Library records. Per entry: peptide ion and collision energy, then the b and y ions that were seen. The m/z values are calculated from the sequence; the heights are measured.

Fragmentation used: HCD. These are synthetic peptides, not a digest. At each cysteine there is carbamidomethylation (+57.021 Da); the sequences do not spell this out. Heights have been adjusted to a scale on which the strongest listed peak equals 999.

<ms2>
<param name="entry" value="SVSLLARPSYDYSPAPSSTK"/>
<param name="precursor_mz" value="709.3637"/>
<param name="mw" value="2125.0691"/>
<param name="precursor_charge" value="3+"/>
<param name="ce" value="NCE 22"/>
<mz>187.108 274.140 344.187 387.224 387.703 500.308 519.277 676.846 687.367 700.322 720.362 727.446 774.399 778.373 813.892 870.434 926.976 937.463 970.492 1189.621 1439.717</mz>
<ab>300 100 200 67 100 67 100 100 500 100 133 100 133 100 466 433 133 33 999 67 33</ab>
<label>"b2" "b3" "y7^2" "b4" "y8^2" "b5" "y5" "b12^2" "y7" "y13^2" "b13^2" "b7" "y8" "y14^2" "y15^2" "y16^2" "y17^2" "y9" "y18^2" "b11" "b13"</label>
</ms2>

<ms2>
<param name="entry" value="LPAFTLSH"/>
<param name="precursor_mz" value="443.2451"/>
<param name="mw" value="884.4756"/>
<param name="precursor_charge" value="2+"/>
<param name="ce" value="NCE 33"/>
<mz>156.077 211.144 243.109 282.181 338.177 356.193 386.703 429.250 457.241 530.297 604.309 675.346 772.399</mz>
<ab>999 140 629 50 30 160 929 20 280 40 669 689 190</ab>
<label>"y1" "b2" "y2" "b3" "y6^2" "y3" "y7^2" "b4" "y4" "b5" "y5" "y6" "y7"</label>
</ms2>

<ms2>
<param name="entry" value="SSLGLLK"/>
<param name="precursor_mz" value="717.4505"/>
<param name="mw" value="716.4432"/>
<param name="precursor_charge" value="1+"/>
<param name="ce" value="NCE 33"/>
<mz>147.113 175.071 260.197 288.155 345.177 373.281 430.302 458.261 543.386 571.345 630.419</mz>
<ab>260 50 679 80 999 180 270 589 250 100 60</ab>
<label>"y1" "b2" "y2" "b3" "b4" "y3" "y4" "b5" "y5" "b6" "y6"</label>
</ms2>

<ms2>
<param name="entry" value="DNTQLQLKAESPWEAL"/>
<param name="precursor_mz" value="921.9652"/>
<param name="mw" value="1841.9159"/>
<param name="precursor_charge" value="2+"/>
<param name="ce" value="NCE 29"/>
<mz>132.102 203.139 230.077 331.125 332.182 459.183 471.256 518.261 572.267 614.812 615.314 663.338 700.326 702.346 756.378 813.410 820.899 856.418 902.425 1012.542 1030.520 1141.585 1143.604 1228.617 1271.663 1384.747</mz>
<ab>420 340 490 360 160 539 90 90 769 90 999 190 450 290 160 549 380 260 50 450 380 599 230 649 190 110</ab>
<label>"y1" "y2" "b2" "b3" "y3" "b4" "b8^2" "y4" "b5" "b11^2" "y5" "b12^2" "b6" "y6" "b13^2" "b7" "b14^2" "b15^2" "y8" "b9" "y9" "b10" "y10" "b11" "y11" "y12"</label>
</ms2>

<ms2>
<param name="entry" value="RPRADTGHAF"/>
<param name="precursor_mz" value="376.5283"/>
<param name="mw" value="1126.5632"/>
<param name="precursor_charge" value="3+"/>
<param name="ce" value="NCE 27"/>
<mz>166.086 205.635 237.123 298.667 349.191 377.701 431.204 437.712 446.231 481.749 486.238 532.251 596.326 754.395</mz>
<ab>220 20 130 110 20 390 10 70 999 130 20 20 20 30</ab>
<label>"y1" "b3^2" "y2" "b5^2" "b6^2" "b7^2" "y4" "y8^2" "b8^2" "b9^2" "y9^2" "y5" "b5" "b7"</label>
</ms2>

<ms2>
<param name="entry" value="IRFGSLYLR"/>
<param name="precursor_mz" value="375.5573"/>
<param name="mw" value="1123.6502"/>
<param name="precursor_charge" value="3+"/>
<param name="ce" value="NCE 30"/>
<mz>175.119 226.137 270.192 281.161 288.203 451.266 474.282 506.290 561.314 564.350 651.382 674.398 708.404</mz>
<ab>400 50 70 20 509 999 120 70 529 120 20 110 20</ab>
<label>"y1" "y3^2" "b2" "b5^2" "y2" "y3" "b4" "y8^2" "b5" "y4" "y5" "b6" "y6"</label>
</ms2>

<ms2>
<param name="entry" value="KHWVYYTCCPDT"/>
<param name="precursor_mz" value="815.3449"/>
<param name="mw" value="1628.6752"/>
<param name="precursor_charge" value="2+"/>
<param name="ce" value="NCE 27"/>
<mz>235.092 266.161 332.145 452.240 492.176 551.309 569.761 649.776 652.207 714.372 753.254 755.816 877.436 916.318 978.483 1079.381 1138.514 1298.545</mz>
<ab>40 170 999 100 340 230 90 150 80 230 100 200 280 120 170 120 260 619</ab>
<label>"y2" "b2" "y3" "b3" "y4" "b4" "b8^2" "b9^2" "y5" "b5" "y6" "b11^2" "b6" "y7" "b7" "y8" "b8" "b9"</label>
</ms2>

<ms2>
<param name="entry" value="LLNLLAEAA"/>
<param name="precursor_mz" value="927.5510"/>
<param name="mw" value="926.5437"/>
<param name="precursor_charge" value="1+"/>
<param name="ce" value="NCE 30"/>
<mz>227.175 290.135 341.218 454.302 567.386 638.424 767.466 838.503</mz>
<ab>150 20 999 470 80 80 60 40</ab>
<label>"b2" "y3" "b3" "b4" "b5" "b6" "b7" "b8"</label>
</ms2>

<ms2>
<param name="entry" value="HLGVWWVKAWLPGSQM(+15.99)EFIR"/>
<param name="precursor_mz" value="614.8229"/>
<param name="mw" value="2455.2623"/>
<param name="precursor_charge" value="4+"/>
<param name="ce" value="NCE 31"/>
<mz>175.119 251.150 288.203 308.172 356.178 407.240 420.208 435.271 463.724 539.303 539.961 540.761 564.314 593.319 632.343 688.885 711.349 765.922 779.399 809.438 839.408 878.467 926.440 983.461 1006.562 1080.514 1263.679 1376.763</mz>
<ab>569 629 230 60 90 400 60 539 40 220 40 769 999 490 490 519 979 150 490 180 250 879 100 220 110 180 40 40</ab>
<label>"y1" "b2" "y2" "b3" "y5^2" "b4" "y6^2" "y3" "y7^2" "b9^2" "b14^3" "y9^2" "y4" "b5" "b10^2" "b11^2" "y5" "b13^2" "b6" "b14^2" "y6" "b7" "y7" "y8" "b8" "y9" "b10" "b11"</label>
</ms2>

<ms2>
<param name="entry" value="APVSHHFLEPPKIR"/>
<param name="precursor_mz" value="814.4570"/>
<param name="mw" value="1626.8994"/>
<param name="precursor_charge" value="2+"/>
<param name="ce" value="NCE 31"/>
<mz>169.097 175.119 355.198 492.257 568.832 610.404 629.315 637.362 680.878 730.412 739.446 776.384 778.938 852.530 889.468 999.599 1018.510 1136.657 1273.716 1360.748 1459.817</mz>
<ab>80 250 60 160 200 999 200 190 290 90 130 160 170 280 120 519 460 549 70 60 50</ab>
<label>"b2" "y1" "b4" "b5" "y9^2" "y5" "b6" "y10^2" "y11^2" "y12^2" "y6" "b7" "y13^2" "y7" "b8" "y8" "b9" "y9" "y10" "y11" "y12"</label>
</ms2>

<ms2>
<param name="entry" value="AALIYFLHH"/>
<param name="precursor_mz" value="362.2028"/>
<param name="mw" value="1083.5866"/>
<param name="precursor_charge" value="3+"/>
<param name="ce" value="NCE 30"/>
<mz>136.078 143.081 156.077 256.166 293.136 358.679 369.250 406.220 553.288 716.352 829.436</mz>
<ab>939 450 999 360 629 120 70 370 589 819 170</ab>
<label>"imm(Y)" "b2" "y1" "b3" "y2" "y5^2" "b4" "y3" "y4" "y5" "y6"</label>
</ms2>